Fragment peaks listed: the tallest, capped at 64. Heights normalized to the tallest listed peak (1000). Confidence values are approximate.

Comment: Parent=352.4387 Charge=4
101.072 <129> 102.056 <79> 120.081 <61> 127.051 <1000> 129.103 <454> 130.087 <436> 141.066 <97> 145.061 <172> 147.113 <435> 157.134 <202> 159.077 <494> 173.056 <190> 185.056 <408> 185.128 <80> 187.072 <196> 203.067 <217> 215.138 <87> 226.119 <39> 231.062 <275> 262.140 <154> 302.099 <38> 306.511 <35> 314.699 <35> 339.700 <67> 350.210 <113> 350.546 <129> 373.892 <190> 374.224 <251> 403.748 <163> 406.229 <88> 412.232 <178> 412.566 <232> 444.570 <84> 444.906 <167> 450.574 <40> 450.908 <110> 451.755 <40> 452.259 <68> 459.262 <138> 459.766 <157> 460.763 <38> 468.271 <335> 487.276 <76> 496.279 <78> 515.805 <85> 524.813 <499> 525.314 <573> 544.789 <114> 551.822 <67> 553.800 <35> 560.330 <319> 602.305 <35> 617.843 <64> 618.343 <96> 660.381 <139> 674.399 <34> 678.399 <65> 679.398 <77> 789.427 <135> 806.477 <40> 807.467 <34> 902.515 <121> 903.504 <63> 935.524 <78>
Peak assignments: 147.113: y1 +K, 262.140: y2 +D, 678.399: y5 +RFL, 339.700: y5(2+), 403.748: y6(2+) +K, 935.524: y7 +E, 468.271: y7(2+), 524.813: y8(2+) +L, 350.210: y8(3+), 560.330: y9(2+) +A, 373.892: y9(3+), 617.843: y10(2+) +D, 412.232: y10(3+), 450.574: y11(3+) +D, 173.056: b2 +GD, 129.103: y1-H2O, 130.087: y1-NH3, 660.381: y5-H2O, 459.262: y7-H2O(2+), 515.805: y8-H2O(2+), 551.822: y9-NH3(2+), 145.061: a2, 302.099: int. DDA, 102.056: E immonium, 120.081: F immonium, 350.546: y8(3+)+i, 374.224: y9(3+)+i, 412.566: y10(3+)+i, 459.766: y7-H2O(2+)+i, 525.314: y8(2+)+i, 618.343: y10(2+)+i
Interpretation: GDDALEKRFLDK
Reliability: 99%
Other contenders: none close
Precursor mass error: +3.9 ppm; Protein's organism: Homo sapiens; Order not fixed by the main ion series: R8-L10

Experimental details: Organism of origin: Homo sapiens. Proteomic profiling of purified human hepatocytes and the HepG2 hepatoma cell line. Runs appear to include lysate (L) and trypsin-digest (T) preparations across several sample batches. Experimental condition: method: Q Exactive, LC-MS/MS. Peptides were produced with trypsin as the protease. The fragmentation method was HCD.